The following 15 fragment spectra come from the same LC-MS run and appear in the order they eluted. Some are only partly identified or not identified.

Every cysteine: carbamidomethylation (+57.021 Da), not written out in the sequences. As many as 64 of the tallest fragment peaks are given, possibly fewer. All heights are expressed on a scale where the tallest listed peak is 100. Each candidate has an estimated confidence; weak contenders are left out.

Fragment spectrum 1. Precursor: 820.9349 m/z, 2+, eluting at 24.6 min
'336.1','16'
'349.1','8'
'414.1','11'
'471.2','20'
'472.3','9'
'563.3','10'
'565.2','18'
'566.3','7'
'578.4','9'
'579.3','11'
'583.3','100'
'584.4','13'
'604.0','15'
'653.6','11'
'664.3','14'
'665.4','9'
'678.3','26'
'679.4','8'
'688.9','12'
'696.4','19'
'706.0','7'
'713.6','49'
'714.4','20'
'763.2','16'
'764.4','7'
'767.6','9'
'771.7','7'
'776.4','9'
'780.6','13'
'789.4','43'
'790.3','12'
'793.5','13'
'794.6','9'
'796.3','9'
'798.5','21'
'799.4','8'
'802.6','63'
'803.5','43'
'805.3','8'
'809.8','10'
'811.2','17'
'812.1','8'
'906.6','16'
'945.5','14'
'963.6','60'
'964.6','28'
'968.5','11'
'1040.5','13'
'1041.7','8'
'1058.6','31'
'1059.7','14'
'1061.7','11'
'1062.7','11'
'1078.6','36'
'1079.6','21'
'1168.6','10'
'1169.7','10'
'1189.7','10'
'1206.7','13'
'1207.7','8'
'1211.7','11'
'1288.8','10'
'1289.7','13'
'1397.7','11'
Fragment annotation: y3 +TTK at 349.1; y5 +PH at 583.3; y6 +L at 696.4; y8 +PL at 906.6; y9 +G at 963.6; y10 +N(deam) at 1078.6; y11 +Q at 1206.7; y11^2+ at 604.0; y12^2+ +V at 653.6; b3 +TYA at 336.1; b5 +VQ at 563.3; b6 +N(deam) at 678.3; b9 +GPL at 945.5; b10 +L at 1058.6; b10-H2O at 1040.5; y5 13C at 584.4; y9 13C at 964.6; b10-H2O 13C at 1041.7; b10 13C at 1059.7; y10 13C at 1079.6; y11 13C at 1207.7
Top hit: TYAVQN(deam)GPLLPHTTK
Chance of being right: 99%
Competing matches: nothing close
Monoisotopic mass: 1639.8570 Da; Share of listed intensity explained: 43%; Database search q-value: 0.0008; Species: Trypanosoma brucei

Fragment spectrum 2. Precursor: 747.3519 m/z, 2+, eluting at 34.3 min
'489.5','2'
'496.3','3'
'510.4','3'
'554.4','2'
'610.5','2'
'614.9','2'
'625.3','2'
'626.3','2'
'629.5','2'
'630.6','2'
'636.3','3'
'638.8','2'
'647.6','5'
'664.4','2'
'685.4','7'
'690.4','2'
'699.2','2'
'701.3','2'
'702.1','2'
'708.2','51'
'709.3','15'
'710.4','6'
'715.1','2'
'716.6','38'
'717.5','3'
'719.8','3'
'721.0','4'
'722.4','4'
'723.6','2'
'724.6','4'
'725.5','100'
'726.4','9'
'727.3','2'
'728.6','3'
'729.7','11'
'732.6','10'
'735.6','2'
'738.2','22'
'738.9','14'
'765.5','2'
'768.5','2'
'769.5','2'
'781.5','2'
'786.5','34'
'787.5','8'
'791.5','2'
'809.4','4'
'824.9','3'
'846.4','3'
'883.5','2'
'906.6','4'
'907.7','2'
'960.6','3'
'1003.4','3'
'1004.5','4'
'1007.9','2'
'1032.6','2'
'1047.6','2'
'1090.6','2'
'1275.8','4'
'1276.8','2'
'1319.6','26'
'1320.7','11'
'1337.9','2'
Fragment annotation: y4 at 489.5; y6 +PV at 685.4; y7 +T at 786.5; y11^2+ at 647.6; b6 at 708.2; b7 +T at 809.4; b12 at 1319.6; y7-H2O at 768.5; y9-NH3 at 1003.4; parent-H2O^2+ at 738.2; b6 13C at 709.3; y7 13C at 787.5; b12 13C at 1320.7
Top hit: SLWSPDTPVAQDR and a sodium ion in place of a proton (+21.982 Da), position not fixed by the fragments
Chance of being right: 90%
Competing matches: nothing close
Species: Trypanosoma brucei

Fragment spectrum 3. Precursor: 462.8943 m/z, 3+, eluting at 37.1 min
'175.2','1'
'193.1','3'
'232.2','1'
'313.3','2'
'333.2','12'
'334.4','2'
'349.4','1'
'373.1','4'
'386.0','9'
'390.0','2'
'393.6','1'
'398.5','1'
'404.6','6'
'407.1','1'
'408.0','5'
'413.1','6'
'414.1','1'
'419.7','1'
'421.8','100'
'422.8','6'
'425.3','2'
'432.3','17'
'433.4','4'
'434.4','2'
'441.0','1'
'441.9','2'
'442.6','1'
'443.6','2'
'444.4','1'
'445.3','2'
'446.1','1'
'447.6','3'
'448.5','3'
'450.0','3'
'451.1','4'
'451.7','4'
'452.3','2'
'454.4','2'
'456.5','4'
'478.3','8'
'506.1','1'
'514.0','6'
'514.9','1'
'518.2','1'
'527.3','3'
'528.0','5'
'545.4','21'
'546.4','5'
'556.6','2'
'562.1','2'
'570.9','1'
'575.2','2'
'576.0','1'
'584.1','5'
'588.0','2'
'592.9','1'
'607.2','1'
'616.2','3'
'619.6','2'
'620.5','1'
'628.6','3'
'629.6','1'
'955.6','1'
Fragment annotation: y3 +TGR at 333.2; y4 +V at 432.3; y5 +I at 545.4; y11^2+ at 584.1; b8^2+ at 421.8; b9^2+ +I at 478.3; a2 at 193.1; y4 13C at 433.4; y5 13C at 546.4
Top hit: GYLIQGGDIVTGR + a calcium ion in place of two protons (+37.947 Da) (site open)
Chance of being right: 90%
Competing matches: nothing close
Species: Trypanosoma brucei

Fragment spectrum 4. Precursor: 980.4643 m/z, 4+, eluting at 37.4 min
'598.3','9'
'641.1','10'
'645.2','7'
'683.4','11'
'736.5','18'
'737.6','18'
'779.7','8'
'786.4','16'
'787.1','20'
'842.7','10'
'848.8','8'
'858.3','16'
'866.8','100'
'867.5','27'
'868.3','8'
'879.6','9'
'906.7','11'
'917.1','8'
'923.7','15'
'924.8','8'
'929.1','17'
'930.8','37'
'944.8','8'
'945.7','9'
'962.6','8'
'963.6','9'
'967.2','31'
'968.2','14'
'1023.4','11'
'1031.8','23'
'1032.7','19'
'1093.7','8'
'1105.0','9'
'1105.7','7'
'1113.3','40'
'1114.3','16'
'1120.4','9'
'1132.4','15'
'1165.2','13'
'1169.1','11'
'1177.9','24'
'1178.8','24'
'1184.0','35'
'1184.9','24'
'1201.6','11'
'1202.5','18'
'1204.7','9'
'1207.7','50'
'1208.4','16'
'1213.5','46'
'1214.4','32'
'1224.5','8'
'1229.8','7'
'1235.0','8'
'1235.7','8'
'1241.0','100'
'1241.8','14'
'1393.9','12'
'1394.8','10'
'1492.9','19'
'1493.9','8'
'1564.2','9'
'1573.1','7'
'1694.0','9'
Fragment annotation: y16^2+ at 866.8; y18^2+ +SN at 967.2; y19^2+ +E at 1031.8; y20^2+ +Y at 1113.3; y22^2+ +AE at 1213.5; y23^3+ +V at 842.7; y31^3+ at 1165.2; y32^3+ +G at 1184.0; y33^3+ +A at 1207.7; y34^3+ +V at 1241.0; b12^2+ at 641.1; b13 +L at 1393.9; b14 +V at 1492.9; b20^2+ at 1093.7; y21-H2O^2+ at 1169.1; y22-H2O^2+ at 1204.7; y21^2+ or y32-H2O^3+ at 1177.9; b13 13C at 1394.8; b14 13C at 1493.9
Top hit: VVVAGVNMEHDELVAEYESNPYPHSSN(deam)APHHAAFAK isolated at M+1
Chance of being right: 35%
Competing matches: VVVAGVNMEHDELVAEYESN(deam)PYPHSSNAPHHAAFAK isolated at M+1, probability 35%; VVVAGVNMEHDELVAEYESNPYPHSSNAPHHAAFAK isolated at M+2, probability 10%
Species: Trypanosoma brucei

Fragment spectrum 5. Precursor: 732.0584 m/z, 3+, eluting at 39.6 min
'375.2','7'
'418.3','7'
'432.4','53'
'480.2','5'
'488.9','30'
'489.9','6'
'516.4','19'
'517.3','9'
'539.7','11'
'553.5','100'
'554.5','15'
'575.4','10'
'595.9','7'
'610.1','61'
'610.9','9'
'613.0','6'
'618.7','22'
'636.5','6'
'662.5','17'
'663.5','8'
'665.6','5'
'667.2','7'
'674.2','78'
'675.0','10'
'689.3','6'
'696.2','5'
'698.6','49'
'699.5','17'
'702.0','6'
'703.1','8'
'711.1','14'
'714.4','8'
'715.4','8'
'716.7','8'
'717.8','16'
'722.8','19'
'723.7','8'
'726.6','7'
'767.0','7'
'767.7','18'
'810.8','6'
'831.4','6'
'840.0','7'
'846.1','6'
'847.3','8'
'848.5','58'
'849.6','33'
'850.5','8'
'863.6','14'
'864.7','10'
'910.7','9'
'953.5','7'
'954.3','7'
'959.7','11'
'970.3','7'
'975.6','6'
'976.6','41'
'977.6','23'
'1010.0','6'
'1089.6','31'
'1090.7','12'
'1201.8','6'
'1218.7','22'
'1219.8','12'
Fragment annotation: y3 +SIR at 375.2; y5 +AE at 575.4; y6 +S at 662.5; y8 +N(deam)A at 848.5; y9 +Q at 976.6; y10 +L at 1089.6; y11 +E at 1218.7; y15^2+ at 840.0; y17^2+ +PY at 970.3; b4 at 516.4; b7 +PIH at 863.6; b7^2+ at 432.4; b9^2+ +IE at 553.5; b11^2+ +LQ at 674.2; b13^2+ +N(deam)A at 767.0; b15^2+ +SA at 846.1; b16^2+ +E at 910.7; y7-H2O at 715.4; b8-NH3 at 959.7; y9^2+ or b8^2+ at 488.9; b10^2+ or y11^2+ at 610.1; b4 13C at 517.3; y6 13C at 663.5; y8 13C at 849.6; b7 13C at 864.7; y9 13C at 977.6; y10 13C at 1090.7; y11 13C at 1219.8
Top hit: RVPYPIHIELQN(deam)ASAESIR
Chance of being right: 85%
Competing matches: RVPYPIHIELQ(deam)NASAESIR, probability 10%
Monoisotopic mass: 2193.1542 Da; Share of listed intensity explained: 66%; Species: Trypanosoma brucei

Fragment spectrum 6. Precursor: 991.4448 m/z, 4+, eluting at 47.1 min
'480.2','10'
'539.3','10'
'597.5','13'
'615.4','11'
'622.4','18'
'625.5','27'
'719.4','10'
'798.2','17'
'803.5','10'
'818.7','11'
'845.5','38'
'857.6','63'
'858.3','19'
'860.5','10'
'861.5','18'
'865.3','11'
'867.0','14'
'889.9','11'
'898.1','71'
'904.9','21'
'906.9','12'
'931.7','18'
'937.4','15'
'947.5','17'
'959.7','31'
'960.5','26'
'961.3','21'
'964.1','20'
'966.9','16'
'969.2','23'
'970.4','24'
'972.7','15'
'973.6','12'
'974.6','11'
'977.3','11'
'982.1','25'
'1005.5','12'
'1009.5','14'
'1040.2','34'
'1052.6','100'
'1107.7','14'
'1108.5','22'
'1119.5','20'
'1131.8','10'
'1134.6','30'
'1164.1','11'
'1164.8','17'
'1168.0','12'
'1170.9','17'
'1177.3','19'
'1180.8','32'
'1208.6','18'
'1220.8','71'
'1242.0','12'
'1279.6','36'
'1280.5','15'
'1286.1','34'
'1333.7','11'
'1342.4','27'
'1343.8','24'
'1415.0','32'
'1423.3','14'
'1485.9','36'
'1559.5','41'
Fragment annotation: y7 at 845.5; y8 +N at 959.7; y9 +C at 1119.5; y10 +C at 1279.6; y13^2+ +NEI at 818.7; y15^2+ +IL at 931.7; y28^3+ at 1052.6; b4 at 480.2; b21^2+ at 1107.7; b22^2+ +L at 1164.1; b24^2+ +NE at 1286.1; b24^3+ at 857.6; b25^2+ +I at 1342.4; b28^2+ +CCN at 1559.5; b31^3+ +PDA at 1134.6; y5-H2O at 615.4; b6-H2O at 719.4; b28^3+ or y17^2+ at 1040.2; y10 13C at 1280.5
Top hit: YANMQEALKPQAGHSAGQMSILNEICCNPDAEEER isolated at M+1
Chance of being right: 75%
Competing matches: YANMQEALKPQAGHSAGQMSILN(deam)EICCNPDAEEER, probability 5%

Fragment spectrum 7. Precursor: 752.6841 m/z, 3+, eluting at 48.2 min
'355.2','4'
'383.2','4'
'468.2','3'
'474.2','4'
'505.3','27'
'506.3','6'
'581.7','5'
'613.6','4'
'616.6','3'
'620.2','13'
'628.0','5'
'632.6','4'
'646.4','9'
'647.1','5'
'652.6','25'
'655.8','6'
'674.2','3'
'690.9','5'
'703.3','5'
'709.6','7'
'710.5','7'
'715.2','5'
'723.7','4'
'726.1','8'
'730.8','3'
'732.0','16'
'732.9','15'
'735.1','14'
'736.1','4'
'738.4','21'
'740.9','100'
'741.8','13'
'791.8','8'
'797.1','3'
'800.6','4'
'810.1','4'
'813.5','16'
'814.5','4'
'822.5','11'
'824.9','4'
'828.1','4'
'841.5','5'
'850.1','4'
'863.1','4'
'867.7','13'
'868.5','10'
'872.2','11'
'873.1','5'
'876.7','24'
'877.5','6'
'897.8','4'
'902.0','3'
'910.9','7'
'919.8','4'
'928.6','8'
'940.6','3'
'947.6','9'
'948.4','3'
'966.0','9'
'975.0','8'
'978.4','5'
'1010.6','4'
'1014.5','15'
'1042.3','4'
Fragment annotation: none made
Top hit: no reliable match

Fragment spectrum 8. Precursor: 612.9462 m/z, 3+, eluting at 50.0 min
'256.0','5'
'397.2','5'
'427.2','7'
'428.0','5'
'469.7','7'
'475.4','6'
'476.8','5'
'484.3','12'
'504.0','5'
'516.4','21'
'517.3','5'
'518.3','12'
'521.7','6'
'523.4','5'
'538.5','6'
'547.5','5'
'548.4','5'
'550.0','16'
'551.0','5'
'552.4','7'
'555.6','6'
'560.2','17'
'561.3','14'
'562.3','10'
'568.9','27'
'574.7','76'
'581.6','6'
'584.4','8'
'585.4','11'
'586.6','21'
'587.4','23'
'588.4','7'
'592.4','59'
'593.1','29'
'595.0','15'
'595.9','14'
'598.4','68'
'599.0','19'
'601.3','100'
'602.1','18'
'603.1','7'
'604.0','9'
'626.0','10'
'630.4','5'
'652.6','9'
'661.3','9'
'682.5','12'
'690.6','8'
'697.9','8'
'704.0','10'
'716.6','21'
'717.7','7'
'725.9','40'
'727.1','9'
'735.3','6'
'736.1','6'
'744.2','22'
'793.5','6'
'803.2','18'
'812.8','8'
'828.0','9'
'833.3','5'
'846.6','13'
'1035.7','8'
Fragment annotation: y4 at 516.4; y5 +A at 587.4; y8^2+ +VHE at 476.8; y12^2+ at 725.9; y15^3+ +GTL at 574.7; b5 at 484.3; b6 +T at 585.4; b11^2+ at 626.0; b12^2+ +A at 661.3; y4 13C at 517.3; y5 13C at 588.4
Top hit: DGTLPTDFVHEAPLMR, carrying a calcium ion in place of two protons (+37.947 Da) at an undetermined site
Chance of being right: 90%
Competing matches: nothing close
Species: Trypanosoma brucei

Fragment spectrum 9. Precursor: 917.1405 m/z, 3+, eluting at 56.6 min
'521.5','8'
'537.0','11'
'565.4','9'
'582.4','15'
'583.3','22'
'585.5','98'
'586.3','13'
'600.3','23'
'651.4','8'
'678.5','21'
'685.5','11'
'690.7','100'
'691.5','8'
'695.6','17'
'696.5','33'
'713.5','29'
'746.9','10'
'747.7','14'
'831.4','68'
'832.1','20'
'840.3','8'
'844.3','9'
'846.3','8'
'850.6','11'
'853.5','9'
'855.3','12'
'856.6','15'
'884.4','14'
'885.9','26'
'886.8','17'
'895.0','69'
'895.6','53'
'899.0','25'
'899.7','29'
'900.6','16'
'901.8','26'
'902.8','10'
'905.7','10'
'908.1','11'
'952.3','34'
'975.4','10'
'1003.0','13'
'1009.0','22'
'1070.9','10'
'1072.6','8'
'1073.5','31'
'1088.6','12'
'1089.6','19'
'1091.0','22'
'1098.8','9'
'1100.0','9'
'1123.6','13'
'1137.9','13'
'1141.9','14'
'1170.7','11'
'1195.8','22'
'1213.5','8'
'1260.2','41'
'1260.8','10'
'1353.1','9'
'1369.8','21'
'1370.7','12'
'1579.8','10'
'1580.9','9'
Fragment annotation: y8 at 975.4; y9 +P at 1072.6; y9^2+ at 537.0; y10^2+ +P at 585.5; y12^2+ +PL at 690.7; y13^2+ +I at 746.9; y15^2+ +PA at 831.4; y16^2+ +Q at 895.0; y17^2+ +N(deam) at 952.3; y18^2+ +L at 1009.0; y19^2+ +E at 1073.5; y21^2+ +DE at 1195.8; y22^2+ +E at 1260.2; y22^3+ at 840.3; y23^3+ +M at 884.4; b7 at 846.3; b9 +N(deam)Q at 1089.6; y7-H2O at 856.6; b5-H2O at 586.3
Top hit: VMEDEELN(deam)QPAIPLPPTTLDELRK
Chance of being right: 35%
Competing matches: VMEDEELNQ(deam)PAIPLPPTTLDELRK, probability 5%

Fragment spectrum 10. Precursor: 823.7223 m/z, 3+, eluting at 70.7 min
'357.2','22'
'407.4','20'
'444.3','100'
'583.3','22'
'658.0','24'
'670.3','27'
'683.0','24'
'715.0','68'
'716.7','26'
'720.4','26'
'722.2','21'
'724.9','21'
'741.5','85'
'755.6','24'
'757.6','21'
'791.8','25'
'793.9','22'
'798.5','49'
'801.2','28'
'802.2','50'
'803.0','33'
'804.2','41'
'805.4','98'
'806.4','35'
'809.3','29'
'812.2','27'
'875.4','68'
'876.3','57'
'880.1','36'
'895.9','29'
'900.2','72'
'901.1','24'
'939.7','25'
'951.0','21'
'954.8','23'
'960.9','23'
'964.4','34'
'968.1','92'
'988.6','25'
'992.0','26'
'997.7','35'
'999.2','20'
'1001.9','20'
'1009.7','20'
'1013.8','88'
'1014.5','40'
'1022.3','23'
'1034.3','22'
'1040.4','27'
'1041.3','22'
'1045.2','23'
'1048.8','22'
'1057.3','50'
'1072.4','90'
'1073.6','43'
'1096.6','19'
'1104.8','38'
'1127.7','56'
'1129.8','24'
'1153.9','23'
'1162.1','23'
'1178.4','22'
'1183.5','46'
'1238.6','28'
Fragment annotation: y4 at 444.3; y8 at 875.4; y9 +L at 988.6; y19^2+ at 1057.3; b3 +N(deam)QL at 357.2; b5 +PE at 583.3; b13^2+ at 741.5; b17^2+ at 964.4; b18^2+ +V at 1013.8; b21^2+ +PSL at 1162.1; b20-H2O^2+ at 1096.6
Top hit: N(deam)QLPEYGYLDSEALGDCVPSLK
Chance of being right: 55%
Competing matches: NQ(deam)LPEYGYLDSEALGDCVPSLK, probability 30%
Species: Trypanosoma brucei

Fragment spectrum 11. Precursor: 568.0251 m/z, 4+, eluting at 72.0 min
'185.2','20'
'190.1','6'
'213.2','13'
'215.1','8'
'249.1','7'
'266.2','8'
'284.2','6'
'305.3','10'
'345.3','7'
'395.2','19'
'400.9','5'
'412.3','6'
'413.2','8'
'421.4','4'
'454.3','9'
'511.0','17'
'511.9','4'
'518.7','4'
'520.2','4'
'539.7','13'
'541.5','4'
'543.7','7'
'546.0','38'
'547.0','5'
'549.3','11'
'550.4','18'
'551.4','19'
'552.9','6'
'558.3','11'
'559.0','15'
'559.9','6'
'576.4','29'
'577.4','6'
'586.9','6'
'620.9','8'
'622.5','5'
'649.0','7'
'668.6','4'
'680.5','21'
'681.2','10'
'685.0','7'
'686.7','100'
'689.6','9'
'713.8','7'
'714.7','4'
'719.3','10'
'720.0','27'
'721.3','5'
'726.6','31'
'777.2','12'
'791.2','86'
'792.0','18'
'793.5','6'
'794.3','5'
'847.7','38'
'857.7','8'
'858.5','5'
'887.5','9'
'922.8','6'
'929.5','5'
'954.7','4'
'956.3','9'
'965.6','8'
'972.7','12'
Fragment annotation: y2 +HK at 284.2; y3 +E at 413.2; y4 +Y at 576.4; y5 +L at 689.6; y5^2+ at 345.3; y12^2+ at 793.5; y16^2+ at 972.7; y17^3+ +I at 686.7; b2 +LV at 213.2; b13^2+ at 726.6; b14^2+ +E at 791.2; b15^2+ +L at 847.7; y2-H2O at 266.2; y3-H2O at 395.2; y4-H2O at 558.3; a2 at 185.2; y4 13C at 577.4
Top hit: LVITEGALMQLEDELYEHK + a potassium ion in place of a proton (+37.956 Da) (site open)
Chance of being right: 90%
Competing matches: nothing close
Species: Trypanosoma brucei

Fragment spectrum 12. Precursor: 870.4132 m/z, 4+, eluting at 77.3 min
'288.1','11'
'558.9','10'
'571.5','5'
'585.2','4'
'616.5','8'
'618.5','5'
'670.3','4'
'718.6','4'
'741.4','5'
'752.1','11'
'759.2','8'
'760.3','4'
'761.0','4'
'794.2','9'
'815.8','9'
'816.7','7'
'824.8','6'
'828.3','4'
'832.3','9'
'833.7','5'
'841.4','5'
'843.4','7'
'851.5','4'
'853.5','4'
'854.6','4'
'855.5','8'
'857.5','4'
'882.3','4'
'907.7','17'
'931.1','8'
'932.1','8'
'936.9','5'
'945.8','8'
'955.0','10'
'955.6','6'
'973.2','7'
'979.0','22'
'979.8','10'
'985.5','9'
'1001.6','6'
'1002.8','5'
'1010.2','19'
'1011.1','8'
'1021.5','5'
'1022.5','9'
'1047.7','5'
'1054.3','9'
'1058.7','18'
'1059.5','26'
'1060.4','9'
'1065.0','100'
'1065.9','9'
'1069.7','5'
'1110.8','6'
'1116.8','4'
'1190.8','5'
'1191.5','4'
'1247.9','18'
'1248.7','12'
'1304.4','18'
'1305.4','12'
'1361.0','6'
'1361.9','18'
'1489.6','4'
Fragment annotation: y7 at 851.5; y10 +GHA at 1116.8; y10^2+ at 558.9; y11^2+ +N(deam) at 616.5; y16^2+ at 945.8; y17^2+ +E at 1010.2; y21^2+ at 1247.9; y21^3+ at 832.3; y22^2+ +L at 1304.4; y24^3+ +AI at 931.1; y25^3+ +A at 955.0; y28^3+ +EEA at 1065.0; b2 +TW at 288.1; b7 at 759.2; b9 +IL at 985.5; b6-H2O at 670.3; b7-H2O at 741.4; y23^3+ or b16-H2O^2+ at 907.7; y9 or y18^2+ at 1059.5; b7 13C at 760.3
Top hit: TWEEAAAILDCTVEELQQCN(deam)GHAALTYQKK
Chance of being right: 80%
Competing matches: nothing close

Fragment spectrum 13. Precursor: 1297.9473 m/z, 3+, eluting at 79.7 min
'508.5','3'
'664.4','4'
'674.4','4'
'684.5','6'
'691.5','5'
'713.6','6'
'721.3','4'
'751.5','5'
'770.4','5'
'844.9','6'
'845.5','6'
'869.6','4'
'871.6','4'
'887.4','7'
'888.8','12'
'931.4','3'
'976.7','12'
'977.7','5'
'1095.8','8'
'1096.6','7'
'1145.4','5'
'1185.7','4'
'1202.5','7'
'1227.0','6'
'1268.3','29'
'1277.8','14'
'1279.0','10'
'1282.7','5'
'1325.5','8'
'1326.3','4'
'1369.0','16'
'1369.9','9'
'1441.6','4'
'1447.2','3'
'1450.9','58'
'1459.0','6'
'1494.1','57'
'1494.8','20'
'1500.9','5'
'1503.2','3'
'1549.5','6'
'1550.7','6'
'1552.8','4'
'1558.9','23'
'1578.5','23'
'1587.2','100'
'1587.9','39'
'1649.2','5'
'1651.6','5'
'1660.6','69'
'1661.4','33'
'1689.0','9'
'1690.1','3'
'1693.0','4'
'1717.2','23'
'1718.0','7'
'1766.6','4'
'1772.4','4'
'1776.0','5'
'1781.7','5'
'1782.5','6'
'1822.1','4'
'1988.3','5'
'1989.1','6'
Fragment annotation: y4 at 508.5; y6 +GV at 664.4; y7 +S at 751.5; y9 +PQ at 976.7; y12 +GPF at 1277.8; y15 +PWK at 1689.0; y16 +S at 1776.0; y16^2+ at 888.8; y18 +VL at 1988.3; y20^2+ +SD at 1095.8; y23^2+ +MN(deam)V at 1268.3; y25^2+ +SD at 1369.0; y26^2+ +Y at 1450.9; y27^2+ +S at 1494.1; y28^2+ +E at 1558.9; y29^2+ +G at 1587.2; y30^2+ +F at 1660.6; y31^2+ +L at 1717.2; b27^2+ at 1459.0; b32^2+ at 1693.0; b33^2+ +F at 1766.6; y29-H2O^2+ at 1578.5; b9-H2O at 887.4; a7 at 691.5; y9 13C at 977.7; y12 13C at 1279.0; y15 13C at 1690.1; y18 13C at 1989.1
Top hit: GGTNELFGESYSDMN(deam)VSDVLSPWKGPFPQSGVFVDK
Chance of being right: 80%
Competing matches: nothing close

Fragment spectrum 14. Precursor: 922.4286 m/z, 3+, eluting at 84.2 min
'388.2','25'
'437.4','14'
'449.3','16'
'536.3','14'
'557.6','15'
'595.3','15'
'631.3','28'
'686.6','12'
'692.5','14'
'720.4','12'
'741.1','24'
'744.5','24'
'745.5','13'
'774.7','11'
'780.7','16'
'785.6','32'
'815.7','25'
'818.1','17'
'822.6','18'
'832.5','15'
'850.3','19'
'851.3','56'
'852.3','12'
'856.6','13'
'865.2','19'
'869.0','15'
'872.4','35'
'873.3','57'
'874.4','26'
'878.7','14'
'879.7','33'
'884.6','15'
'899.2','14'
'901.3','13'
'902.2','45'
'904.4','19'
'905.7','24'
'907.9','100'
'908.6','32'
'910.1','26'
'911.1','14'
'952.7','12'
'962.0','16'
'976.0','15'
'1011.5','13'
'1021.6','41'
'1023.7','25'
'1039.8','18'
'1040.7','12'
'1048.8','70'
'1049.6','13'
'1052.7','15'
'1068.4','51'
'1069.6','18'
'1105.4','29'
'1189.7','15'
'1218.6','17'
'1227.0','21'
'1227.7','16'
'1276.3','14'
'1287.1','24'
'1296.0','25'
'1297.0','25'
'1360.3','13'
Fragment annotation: y5 at 631.3; y6 +L at 744.5; y7 +A at 815.7; y8 +H at 952.7; y9 +A at 1023.7; y17^2+ at 1048.8; y18^2+ +L at 1105.4; y20^2+ +NE at 1227.0; y21^2+ +V at 1276.3; y21^3+ at 851.3; b12^2+ at 741.1; b13^2+ +Y at 822.6; b15^2+ +VA at 907.9; b16^2+ +H at 976.0; b17^2+ +A at 1011.5; b18^2+ +L at 1068.4; y6 13C at 745.5
Top hit: DVVNELPNPWYDYVAHALPFPDR plus a potassium ion in place of a proton (+37.956 Da), site not determined
Chance of being right: 90%
Competing matches: nothing close
Species: Trypanosoma brucei

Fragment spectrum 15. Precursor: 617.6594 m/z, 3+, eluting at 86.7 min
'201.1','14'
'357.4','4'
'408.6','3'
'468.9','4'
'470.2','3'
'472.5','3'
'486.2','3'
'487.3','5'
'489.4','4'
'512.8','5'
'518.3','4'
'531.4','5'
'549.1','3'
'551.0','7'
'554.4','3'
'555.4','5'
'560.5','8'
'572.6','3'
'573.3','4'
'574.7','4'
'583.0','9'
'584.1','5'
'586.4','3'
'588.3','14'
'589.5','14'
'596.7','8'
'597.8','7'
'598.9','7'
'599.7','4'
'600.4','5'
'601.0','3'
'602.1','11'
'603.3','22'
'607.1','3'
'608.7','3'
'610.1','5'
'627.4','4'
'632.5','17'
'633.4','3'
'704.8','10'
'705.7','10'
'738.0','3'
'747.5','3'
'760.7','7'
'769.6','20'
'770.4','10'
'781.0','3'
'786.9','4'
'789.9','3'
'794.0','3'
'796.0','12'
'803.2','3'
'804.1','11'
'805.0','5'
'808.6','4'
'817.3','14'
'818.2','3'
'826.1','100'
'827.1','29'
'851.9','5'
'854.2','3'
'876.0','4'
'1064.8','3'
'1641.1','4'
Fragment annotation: y4 at 489.4; y5 +V at 588.3; y13^2+ at 704.8; y14^2+ +E at 769.6; y15^2+ +L at 826.1; b2 +TV at 201.1; b5 +LEE(k) at 610.1; b10^2+ at 518.3; b12^2+ +LD at 632.5; y15-H2O^2+ or y15-NH3^2+ at 817.3
Top hit: TVLEEALAVALDVNTVR with a potassium ion in place of a proton (+37.956 Da) (unlocalised)
Chance of being right: 90%
Competing matches: nothing close
Species: Trypanosoma brucei

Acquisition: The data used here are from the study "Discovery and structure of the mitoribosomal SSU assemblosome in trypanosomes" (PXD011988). Sample source (organism): Trypanosoma brucei brucei TREU927. Reduction (TCEP), alkylation (iodoacetamide), Lys-C and trypsin digestion, Sep-Pak tC18 cleanup; LC-MS/MS on LTQ Orbitrap Elite, 120,000 resolution MS1, ion trap fragmentation. Sample details: strain: TREU927; material: affinity-purified mitoribosomal small subunit assembly intermediate. Digest: trypsin. Acquired on LTQ Orbitrap Elite. Fragment masses are of low resolution, good to about 0.5 m/z.